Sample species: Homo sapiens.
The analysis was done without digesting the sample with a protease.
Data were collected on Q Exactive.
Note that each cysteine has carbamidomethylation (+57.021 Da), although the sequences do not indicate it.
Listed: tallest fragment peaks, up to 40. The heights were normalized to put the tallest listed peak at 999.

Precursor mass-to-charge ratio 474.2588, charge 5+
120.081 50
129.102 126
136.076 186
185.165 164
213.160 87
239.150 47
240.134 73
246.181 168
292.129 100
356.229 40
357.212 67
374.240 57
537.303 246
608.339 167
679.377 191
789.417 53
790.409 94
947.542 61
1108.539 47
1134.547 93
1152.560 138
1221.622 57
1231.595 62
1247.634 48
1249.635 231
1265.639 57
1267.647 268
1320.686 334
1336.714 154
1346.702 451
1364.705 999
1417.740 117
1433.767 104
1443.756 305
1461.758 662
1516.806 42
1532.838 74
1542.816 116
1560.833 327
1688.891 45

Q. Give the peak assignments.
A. 246.18 = y2 | 374.24 = y3 | 537.30 = y4 | 608.34 = y5 | 679.38 = y6 | 213.16 = b2 | 1267.65 = b11 | 1364.71 = b12 | 1461.76 = b13 | 1560.83 = b14 | 1688.89 = b15 | 356.23 = y3-H2O | 357.21 = y3-NH3 | 790.41 = y7-NH3 | 1249.64 = b11-H2O | 1346.70 = b12-H2O | 1443.76 = b13-H2O | 1542.82 = b14-H2O | 185.17 = a2 | 1336.71 = a12 | 1433.77 = a13 | 1532.84 = a14 | 292.13 = internal YQ | 120.08 = Imm-F | 136.08 = Imm-Y

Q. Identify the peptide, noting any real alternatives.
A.
1. VLAHHFGKEFTPPVQAAYQKV (prob. 99%)

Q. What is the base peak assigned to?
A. The signal at m/z 1364.705 is annotated b12: the first 12 residues (VLAHHFGKEFTP), charge 1+.

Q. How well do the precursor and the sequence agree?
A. Calc. m/z 474.2580, error +1.7 ppm.

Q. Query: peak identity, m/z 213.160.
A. The peak at m/z 213.160 belongs to b2, i.e. the first 2 residues (VL), charge 1+.

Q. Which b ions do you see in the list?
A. b2, b11, b12, b13, b14 and b15.